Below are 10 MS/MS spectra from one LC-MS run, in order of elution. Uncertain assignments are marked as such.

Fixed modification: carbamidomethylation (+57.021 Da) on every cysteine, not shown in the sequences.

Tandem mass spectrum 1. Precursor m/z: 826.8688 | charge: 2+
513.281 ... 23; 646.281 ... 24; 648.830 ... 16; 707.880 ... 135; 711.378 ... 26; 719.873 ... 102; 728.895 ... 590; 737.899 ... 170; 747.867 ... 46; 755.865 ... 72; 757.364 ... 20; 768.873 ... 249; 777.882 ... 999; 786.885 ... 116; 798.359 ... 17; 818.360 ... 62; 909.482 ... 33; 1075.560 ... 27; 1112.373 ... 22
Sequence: RRS[+79.9663]PS[+79.9663]PTPTPGPSR
ID confidence: 85%
Also possible: none of these, probability 15%
Calculated monoisotopic mass: 1651.7233 Da
Bond coverage: 3 of 13
Protein: Histone H3-like centromeric protein A (CENPA, P49450)
Organism: Homo sapiens
Measured neutral mass: 1651.723 Da
Peak labels:
y(5)	513.281
b(5)-H3PO4	646.281
y(7)	711.378
parent-H3PO4²⁺	777.882
parent-NH3²⁺	818.360
y(9)	909.482
y(11)-H3PO4	1075.560

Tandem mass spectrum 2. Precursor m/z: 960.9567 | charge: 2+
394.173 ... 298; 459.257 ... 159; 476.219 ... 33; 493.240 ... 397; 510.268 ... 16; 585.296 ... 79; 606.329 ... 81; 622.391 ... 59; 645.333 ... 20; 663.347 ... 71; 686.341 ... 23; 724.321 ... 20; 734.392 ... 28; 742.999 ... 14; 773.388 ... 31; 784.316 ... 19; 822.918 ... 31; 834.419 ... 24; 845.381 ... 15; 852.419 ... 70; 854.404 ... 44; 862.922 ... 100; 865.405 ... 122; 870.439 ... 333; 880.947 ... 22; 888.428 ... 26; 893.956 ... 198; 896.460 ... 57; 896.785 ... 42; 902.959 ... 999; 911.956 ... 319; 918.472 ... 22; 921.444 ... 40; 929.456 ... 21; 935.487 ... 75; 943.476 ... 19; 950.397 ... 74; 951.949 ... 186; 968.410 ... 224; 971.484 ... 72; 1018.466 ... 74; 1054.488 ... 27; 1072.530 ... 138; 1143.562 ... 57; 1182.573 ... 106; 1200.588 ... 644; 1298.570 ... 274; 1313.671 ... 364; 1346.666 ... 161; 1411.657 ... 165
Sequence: QPGQVIGATTPSTGS[+79.9663]PTNK
ID confidence: 90%
Calculated monoisotopic mass: 1919.8990 Da
Bond coverage: 5 of 18
Protein: YEATS domain-containing protein 2 (YEATS2, Q9ULM3)
Organism: Homo sapiens
Measured neutral mass: 1919.899 Da
Peak labels:
b(4)-NH3	394.173
y(4)	459.257
b(5)-NH3	493.240
b(5)	510.268
y(6)-H3PO4	585.296
b(6)-NH3	606.329
b(7)-NH3	663.347
y(7)-H3PO4	686.341
b(8)-NH3	734.392
y(8)-H3PO4	773.388
y(7)	784.316
y(9)-H3PO4	870.439
y(18)-NH3²⁺	888.428
parent-H3PO4²⁺	911.956
b(10)-H2O	935.487
y(9)-H2O	950.397
parent-H2O²⁺	951.949
y(9)	968.410
y(10)-H3PO4	971.484
y(11)-H3PO4	1072.530
y(12)-H3PO4	1143.562
y(13)-H3PO4	1200.588
y(13)	1298.570
y(14)-H3PO4	1313.671
y(14)	1411.657

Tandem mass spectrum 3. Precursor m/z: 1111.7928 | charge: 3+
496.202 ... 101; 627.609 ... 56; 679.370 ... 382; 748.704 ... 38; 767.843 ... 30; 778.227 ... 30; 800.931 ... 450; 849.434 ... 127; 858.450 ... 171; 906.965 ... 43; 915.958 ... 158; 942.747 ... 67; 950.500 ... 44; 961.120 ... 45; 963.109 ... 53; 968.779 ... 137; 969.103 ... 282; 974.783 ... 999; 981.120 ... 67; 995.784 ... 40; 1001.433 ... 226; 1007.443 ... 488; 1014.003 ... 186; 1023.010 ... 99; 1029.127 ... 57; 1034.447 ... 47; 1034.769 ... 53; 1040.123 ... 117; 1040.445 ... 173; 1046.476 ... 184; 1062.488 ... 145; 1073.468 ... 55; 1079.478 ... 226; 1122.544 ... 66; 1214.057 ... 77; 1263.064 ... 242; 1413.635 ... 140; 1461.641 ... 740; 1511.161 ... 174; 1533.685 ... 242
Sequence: SQPPGEDS[+79.9663]DT[+79.9663]DVDDDSRPPGRPAEVHLER
ID confidence: 35%
Also possible: S[+79.9663]QPPGEDS[+79.9663]DTDVDDDSRPPGRPAEVHLER, probability 30%; S[+79.9663]QPPGEDSDT[+79.9663]DVDDDSRPPGRPAEVHLER, probability 20%
The site of the modification is ambiguous.
Protein: Mediator of DNA damage checkpoint protein 1 (MDC1, Q14676)
Organism: Homo sapiens
Measured neutral mass: 3332.357 Da
Peak labels (top candidate):
PPGED internal	496.202
y(12)²⁺	679.370
y(14)²⁺	800.931
y(15)-H2O²⁺	849.434
y(15)²⁺	858.450
y(16)-H2O²⁺	906.965
y(16)²⁺	915.958
y(8)	950.500
y(18)-H2O²⁺	1014.003
y(18)²⁺	1023.010
y(22)-H3PO4²⁺	1263.064

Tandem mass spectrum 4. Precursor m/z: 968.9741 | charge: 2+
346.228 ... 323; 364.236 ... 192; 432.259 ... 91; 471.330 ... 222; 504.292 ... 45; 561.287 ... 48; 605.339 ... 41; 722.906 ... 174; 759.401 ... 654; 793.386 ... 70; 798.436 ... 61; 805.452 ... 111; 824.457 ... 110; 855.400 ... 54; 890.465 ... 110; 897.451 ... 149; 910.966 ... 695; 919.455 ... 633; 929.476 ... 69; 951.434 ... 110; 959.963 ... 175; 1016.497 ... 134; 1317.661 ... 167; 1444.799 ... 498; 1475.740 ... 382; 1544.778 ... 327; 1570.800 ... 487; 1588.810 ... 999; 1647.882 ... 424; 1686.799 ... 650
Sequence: HIISATSLSTS[+79.9663]PTELGSR
ID confidence: 70%
Also possible: HIISATSLS[+79.9663]TSPTELGSR, probability 10%; HIISATSLST[+79.9663]SPTELGSR, probability 5%; none of these, probability 15%
The site of the modification is ambiguous.
Protein: Protein PRRC2B (PRRC2B, Q5JSZ5)
Organism: Homo sapiens
Measured neutral mass: 1935.934 Da
Peak labels (top candidate):
b(3)-H2O	346.228
b(3)	364.236
y(4)	432.259
b(5)-H2O	504.292
b(6)-H2O	605.339
y(7)	759.401
b(8)-H2O	805.452
y(9)-H3PO4	929.476
parent-H2O²⁺	959.963
y(10)-H3PO4	1016.497
y(13)-H3PO4	1317.661
y(15)-H3PO4	1475.740
y(16)-H3PO4	1588.810
y(16)	1686.799

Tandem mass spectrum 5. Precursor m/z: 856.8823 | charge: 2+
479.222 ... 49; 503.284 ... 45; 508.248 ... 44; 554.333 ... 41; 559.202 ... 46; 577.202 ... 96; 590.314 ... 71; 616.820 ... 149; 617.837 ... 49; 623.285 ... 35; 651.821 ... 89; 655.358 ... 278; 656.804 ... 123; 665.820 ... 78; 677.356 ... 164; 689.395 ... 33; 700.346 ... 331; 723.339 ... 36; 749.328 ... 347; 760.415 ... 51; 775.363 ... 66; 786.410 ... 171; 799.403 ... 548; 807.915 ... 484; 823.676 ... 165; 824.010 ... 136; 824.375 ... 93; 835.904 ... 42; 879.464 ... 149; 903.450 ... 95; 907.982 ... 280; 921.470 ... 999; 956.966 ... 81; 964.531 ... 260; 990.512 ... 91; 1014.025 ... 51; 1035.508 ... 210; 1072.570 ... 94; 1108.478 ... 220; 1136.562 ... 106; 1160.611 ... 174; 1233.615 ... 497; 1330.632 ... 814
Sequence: TNPS[+79.9663]PTNPFSSDLQK
ID confidence: 99%
Calculated monoisotopic mass: 1711.7454 Da
Bond coverage: 8 of 14
Protein: Protein numb homolog (NUMB, P49757)
Organism: Homo sapiens
Measured neutral mass: 1711.750 Da
Peak labels:
b(5)-H3PO4	479.222
y(4)	503.284
b(5)-H2O	559.202
b(5)	577.202
y(5)	590.314
y(12)-H3PO4²⁺	651.821
y(6)	677.356
y(13)-H3PO4²⁺	700.346
y(13)²⁺	749.328
y(8)-H2O	903.450
y(8)	921.470
y(9)	1035.508
y(10)	1136.562
y(11)	1233.615

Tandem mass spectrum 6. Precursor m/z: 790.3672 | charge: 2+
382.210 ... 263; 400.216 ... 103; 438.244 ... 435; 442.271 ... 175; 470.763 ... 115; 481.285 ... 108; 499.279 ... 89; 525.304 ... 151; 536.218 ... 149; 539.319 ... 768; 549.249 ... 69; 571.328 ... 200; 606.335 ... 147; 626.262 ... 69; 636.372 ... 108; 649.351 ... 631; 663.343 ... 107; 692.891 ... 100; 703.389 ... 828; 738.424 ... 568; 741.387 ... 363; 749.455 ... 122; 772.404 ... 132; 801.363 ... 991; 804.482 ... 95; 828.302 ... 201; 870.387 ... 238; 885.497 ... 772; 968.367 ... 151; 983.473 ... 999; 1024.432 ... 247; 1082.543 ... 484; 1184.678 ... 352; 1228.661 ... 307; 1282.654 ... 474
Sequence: AQSLVIS[+79.9663]PPAPS[+79.9663]PR
ID confidence: 99%
Calculated monoisotopic mass: 1578.7208 Da
Bond coverage: 5 of 13
Protein: Proliferation marker protein Ki-67 (MKI67, P46013)
Organism: Homo sapiens
Measured neutral mass: 1578.720 Da
Peak labels:
b(4)-H2O	382.210
b(4)	400.216
y(4)-H3PO4	438.244
b(5)-H2O	481.285
b(5)	499.279
y(4)	536.218
y(6)-H3PO4	606.335
y(7)-H3PO4	703.389
parent-H3PO4²⁺	741.387
y(7)	801.363
y(8)-H3PO4	870.387
y(8)	968.367
y(9)-H3PO4	983.473
y(10)-H3PO4	1082.543
y(12)-H3PO4	1282.654

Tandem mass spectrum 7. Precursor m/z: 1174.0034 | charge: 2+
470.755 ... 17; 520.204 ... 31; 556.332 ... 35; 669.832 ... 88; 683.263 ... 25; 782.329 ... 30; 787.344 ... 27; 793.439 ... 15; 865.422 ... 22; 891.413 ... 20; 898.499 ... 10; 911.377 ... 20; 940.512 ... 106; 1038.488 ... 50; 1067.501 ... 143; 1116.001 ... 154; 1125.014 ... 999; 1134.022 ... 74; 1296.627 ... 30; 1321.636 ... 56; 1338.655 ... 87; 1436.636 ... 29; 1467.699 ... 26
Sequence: DFQEYVEPGEDFPAS[+79.9663]PQRR
ID confidence: 90%
Calculated monoisotopic mass: 2345.9954 Da
Bond coverage: 7 of 18
Protein: Cytoplasmic dynein 1 light intermediate chain 1 (DYNC1LI1, Q9Y6G9)
Organism: Homo sapiens
Measured neutral mass: 2345.992 Da
Peak labels:
b(4)	520.204
y(4)	556.332
y(12)-H3PO4²⁺	669.832
b(5)	683.263
b(6)	782.329
y(7)-H3PO4	793.439
y(15)-H3PO4²⁺	865.422
y(7)	891.413
b(7)	911.377
y(8)-H3PO4	940.512
y(8)	1038.488
y(18)-H3PO4²⁺	1067.501
parent-H3PO4²⁺	1125.014
y(12)-H3PO4	1338.655
y(12)	1436.636
y(13)-H3PO4	1467.699

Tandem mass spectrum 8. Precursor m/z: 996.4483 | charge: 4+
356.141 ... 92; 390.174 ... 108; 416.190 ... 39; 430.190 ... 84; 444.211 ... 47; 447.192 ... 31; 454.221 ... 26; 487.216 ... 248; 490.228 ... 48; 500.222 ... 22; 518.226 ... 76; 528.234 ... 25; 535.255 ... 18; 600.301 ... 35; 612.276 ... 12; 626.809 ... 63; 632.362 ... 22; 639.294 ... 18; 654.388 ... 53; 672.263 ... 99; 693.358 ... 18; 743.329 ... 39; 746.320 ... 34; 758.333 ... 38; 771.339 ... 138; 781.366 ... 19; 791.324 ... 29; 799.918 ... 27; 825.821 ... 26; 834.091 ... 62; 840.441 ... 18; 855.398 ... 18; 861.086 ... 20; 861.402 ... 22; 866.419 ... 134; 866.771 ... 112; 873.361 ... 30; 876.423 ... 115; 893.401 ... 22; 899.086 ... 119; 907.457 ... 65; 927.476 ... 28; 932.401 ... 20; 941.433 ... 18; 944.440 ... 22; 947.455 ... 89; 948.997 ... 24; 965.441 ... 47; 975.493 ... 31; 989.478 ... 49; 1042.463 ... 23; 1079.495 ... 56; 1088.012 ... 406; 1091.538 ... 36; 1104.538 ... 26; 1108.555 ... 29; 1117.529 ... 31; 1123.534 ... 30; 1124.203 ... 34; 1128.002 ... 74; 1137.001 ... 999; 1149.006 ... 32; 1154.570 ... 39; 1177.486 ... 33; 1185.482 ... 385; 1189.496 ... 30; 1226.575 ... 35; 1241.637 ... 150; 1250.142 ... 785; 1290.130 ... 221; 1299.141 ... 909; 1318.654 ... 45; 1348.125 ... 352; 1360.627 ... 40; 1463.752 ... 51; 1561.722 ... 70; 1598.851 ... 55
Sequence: M[+15.9949]ELGAPEEMGQVPPLDSRPS[+79.9663]S[+79.9663]PALYFTHDASLVHK
ID confidence: 35%
Also possible: M[+15.9949]ELGAPEEMGQVPPLDS[+79.9663]RPSS[+79.9663]PALYFTHDASLVHK, probability 25%; M[+15.9949]ELGAPEEMGQVPPLDS[+79.9663]RPS[+79.9663]SPALYFTHDASLVHK, probability 5%; M[+15.9949]ELGAPEEMGQVPPLDSRPSS[+79.9663]PALYFT[+79.9663]HDASLVHK, probability 5%; none of these, probability 30%
The site of the modification is ambiguous.
Measured neutral mass: 3981.764 Da
Peak labels (top candidate):
b(3)	390.174
b(4)	447.192
b(5)-H2O	500.222
b(5)	518.226
y(6)	654.388
PEEMGQ internal	672.263
PALYFT internal	693.358
y(19)³⁺	758.333
y(14)²⁺	799.918
b(8)	873.361
y(23)³⁺	899.086
y(19)-H3PO4²⁺	1088.012
y(19)-H2O²⁺	1128.002
y(19)²⁺	1137.001
b(11)	1189.496
y(23)-H3PO4²⁺	1299.141
y(23)²⁺	1348.125
y(14)	1598.851

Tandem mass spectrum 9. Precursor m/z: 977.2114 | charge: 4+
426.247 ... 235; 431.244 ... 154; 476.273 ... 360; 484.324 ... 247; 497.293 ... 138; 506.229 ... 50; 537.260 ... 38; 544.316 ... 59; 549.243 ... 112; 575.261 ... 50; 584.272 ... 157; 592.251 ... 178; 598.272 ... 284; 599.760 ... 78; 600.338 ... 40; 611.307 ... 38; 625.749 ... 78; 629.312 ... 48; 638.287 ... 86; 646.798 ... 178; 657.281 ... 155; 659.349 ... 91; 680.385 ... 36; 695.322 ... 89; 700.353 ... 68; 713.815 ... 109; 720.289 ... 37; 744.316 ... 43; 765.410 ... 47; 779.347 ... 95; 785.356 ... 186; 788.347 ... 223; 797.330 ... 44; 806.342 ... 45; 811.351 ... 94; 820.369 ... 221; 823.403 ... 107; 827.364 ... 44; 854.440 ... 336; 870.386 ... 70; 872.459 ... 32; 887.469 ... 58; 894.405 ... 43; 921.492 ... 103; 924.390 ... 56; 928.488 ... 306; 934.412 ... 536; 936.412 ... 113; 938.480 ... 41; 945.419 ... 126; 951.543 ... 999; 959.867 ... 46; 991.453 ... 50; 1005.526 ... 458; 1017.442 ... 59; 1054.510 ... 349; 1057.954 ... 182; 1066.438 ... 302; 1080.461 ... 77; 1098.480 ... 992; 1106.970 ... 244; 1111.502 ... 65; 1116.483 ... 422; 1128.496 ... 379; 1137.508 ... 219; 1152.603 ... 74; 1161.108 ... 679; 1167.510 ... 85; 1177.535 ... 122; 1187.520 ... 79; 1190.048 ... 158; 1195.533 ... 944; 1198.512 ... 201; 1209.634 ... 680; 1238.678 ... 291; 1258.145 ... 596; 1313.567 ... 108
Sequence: SDNSDIRPSGS[+79.9663]PPPPTLPAS[+79.9663]PSNHVSSLPPFIAPPGR
ID confidence: 40%
Also possible: SDNSDIRPS[+79.9663]GSPPPPTLPAS[+79.9663]PSNHVSSLPPFIAPPGR, probability 20%; SDNSDIRPSGS[+79.9663]PPPPTLPASPS[+79.9663]NHVSSLPPFIAPPGR, probability 10%; SDNSDIRPS[+79.9663]GSPPPPTLPASPS[+79.9663]NHVSSLPPFIAPPGR, probability 5%; none of these, probability 25%
The site of the modification is ambiguous.
Measured neutral mass: 3904.816 Da
Peak labels (top candidate):
y(4)	426.247
y(9)²⁺	476.273
y(5)	497.293
b(10)-H2O²⁺	506.229
b(12)-H3PO4²⁺	598.272
b(13)-H3PO4²⁺	646.798
b(14)-H3PO4²⁺	695.322
b(14)²⁺	744.316
b(7)	788.347
y(18)-H3PO4²⁺	921.492
y(9)	951.543
y(20)-H3PO4²⁺	1005.526
y(20)²⁺	1054.510
b(11)-H3PO4	1098.480
b(21)-H2O²⁺	1106.970
y(22)-H2O²⁺	1152.603
y(23)-H3PO4²⁺	1161.108
b(23)-H3PO4²⁺	1167.510
b(12)-H3PO4	1195.533
y(24)-H3PO4²⁺	1209.634
y(12)	1238.678

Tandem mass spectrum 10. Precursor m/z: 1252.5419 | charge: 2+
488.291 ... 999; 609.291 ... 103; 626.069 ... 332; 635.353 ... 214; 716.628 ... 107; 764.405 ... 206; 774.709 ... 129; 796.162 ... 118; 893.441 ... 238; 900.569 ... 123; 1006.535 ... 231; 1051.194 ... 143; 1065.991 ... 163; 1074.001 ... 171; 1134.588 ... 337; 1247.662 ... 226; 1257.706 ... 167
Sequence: ELSEES[+79.9663]EDEELQLEEFPMLK
ID confidence: 50%
Also possible: ELS[+79.9663]EESEDEELQLEEFPMLK, probability 40%
The site of the modification is ambiguous.
Protein: DnaJ homolog subfamily C member 2 (DNAJC2, Q99543)
Organism: Homo sapiens
Measured neutral mass: 2503.069 Da
Peak labels (top candidate):
y(4)	488.291
y(5)	635.353
y(6)	764.405
y(7)	893.441
y(8)	1006.535
y(9)	1134.588
y(10)	1247.662

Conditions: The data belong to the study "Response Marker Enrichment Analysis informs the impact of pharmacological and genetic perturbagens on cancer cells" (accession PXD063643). The sample originates from Homo sapiens. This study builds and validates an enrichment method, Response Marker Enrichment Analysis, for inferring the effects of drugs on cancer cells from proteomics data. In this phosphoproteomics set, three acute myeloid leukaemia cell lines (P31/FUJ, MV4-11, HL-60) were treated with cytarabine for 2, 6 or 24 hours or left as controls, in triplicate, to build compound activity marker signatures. Sample details: strain: P31/FUJ; material: acute myeloid leukaemia cell line cells; health: acute myeloid leukaemia; extract: phosphopeptide enrichment (TiO2). Protease for the digest: trypsin. Acquisition instrument: Q Exactive.